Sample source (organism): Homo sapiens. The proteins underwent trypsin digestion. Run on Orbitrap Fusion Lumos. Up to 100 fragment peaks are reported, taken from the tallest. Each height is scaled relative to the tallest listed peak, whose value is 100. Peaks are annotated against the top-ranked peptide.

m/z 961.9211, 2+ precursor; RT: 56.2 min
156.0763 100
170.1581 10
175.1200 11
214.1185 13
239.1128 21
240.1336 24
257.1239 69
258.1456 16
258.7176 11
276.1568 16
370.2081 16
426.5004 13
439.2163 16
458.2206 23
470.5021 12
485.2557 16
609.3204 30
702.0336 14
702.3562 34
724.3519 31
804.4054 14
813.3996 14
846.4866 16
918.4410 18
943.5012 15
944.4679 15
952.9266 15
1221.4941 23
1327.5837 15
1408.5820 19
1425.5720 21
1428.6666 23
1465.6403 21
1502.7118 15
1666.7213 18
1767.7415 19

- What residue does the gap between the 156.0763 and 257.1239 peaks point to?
  The match is threonine (T): gap 101.0476, residue mass 101.0477.

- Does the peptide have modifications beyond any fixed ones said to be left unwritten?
  Yes, specifically carbamidomethylation on C6 and carbamidomethylation on C8.

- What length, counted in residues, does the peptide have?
  Residue count: 16.

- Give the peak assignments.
  y1 +H (156.0763), y2 +T (257.1239), y3 +L (370.2081), y6 +GFQ (702.3562), y8 +LQ (943.5012), y12 (1465.6403), b2 +KE (258.1456), b4 +AE (458.2206), b10 (1221.4941), b12 +GF (1425.5720), b14 +QL (1666.7213), b15 +T (1767.7415), y2-H2O (239.1128), y7-NH3 (813.3996), b2-H2O (240.1336), parent-H2O++ (952.9266)

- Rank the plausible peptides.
  - KEAESC[Carbamidomethyl]DC[Carbamidomethyl]LQGFQLTH 99%

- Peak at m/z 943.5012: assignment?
  The peak at m/z 943.5012 comes from y8, that is, the last 8 residues (LQGFQLTH), charge 1+.

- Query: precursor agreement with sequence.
  We calculate m/z 961.9222, so the error is -1.1 ppm.

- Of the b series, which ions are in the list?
  b2, b4, b10, b12, b14 and b15.

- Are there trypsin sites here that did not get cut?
  After K1; 1 in total.